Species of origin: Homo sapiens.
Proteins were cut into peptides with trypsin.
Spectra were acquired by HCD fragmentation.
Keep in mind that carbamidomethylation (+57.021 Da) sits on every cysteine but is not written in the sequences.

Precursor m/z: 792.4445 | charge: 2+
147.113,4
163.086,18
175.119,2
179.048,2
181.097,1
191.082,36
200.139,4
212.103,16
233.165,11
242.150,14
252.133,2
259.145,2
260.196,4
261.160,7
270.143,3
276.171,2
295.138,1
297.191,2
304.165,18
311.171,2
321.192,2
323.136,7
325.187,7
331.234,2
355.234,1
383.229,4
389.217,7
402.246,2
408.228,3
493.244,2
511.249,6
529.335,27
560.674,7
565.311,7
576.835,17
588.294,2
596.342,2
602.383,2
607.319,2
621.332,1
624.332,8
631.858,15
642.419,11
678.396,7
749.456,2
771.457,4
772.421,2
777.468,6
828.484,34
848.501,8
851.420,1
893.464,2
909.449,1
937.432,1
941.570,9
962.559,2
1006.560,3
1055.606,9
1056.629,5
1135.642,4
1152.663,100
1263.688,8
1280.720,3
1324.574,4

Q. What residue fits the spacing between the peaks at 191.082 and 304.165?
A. Subtraction gives 113.083, which matches the residue mass of leucine or isoleucine (L/I) (113.084).

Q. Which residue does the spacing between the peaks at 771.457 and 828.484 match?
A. That is a gap of 57.027, so it matches glycine (G) (residue mass 57.021).

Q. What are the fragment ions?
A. {"147.113": "y1 +K", "260.196": "y2 +L", "331.234": "y3 +A", "529.335": "y5 +PT", "642.419": "y6 +L", "771.457": "y7 +E", "828.484": "y8 +G", "941.570": "y9 +I", "1055.606": "y10 +N", "1152.663": "y11 +P", "576.835": "y11^2", "1280.720": "y12 +Q", "191.082": "b1 +[+43.0058]-F", "304.165": "b2 +I", "1135.642": "y11-NH3", "1263.688": "y12-NH3", "631.858": "y12-H2O^2", "163.086": "a1", "276.171": "a2", "212.103": "internal-PN", "242.150": "internal-IQ", "252.133": "internal-PTA-H2O", "270.143": "internal-PTA", "325.187": "internal-PNI", "383.229": "internal-LPTA", "511.249": "internal-PNIGE", "624.332": "internal-PNIGEL"}

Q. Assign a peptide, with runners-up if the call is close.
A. [+43.0058]-FIQPNIGELPTALK
Chance of being right: 0.99

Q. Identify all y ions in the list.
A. y1, y2, y3, y5, y6, y7, y8, y9, y10, y11 and y12.

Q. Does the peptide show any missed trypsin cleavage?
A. None present.

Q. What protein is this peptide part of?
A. Cytoskeleton-associated protein 5 (CKAP5, Q14008), residues 893 to 906.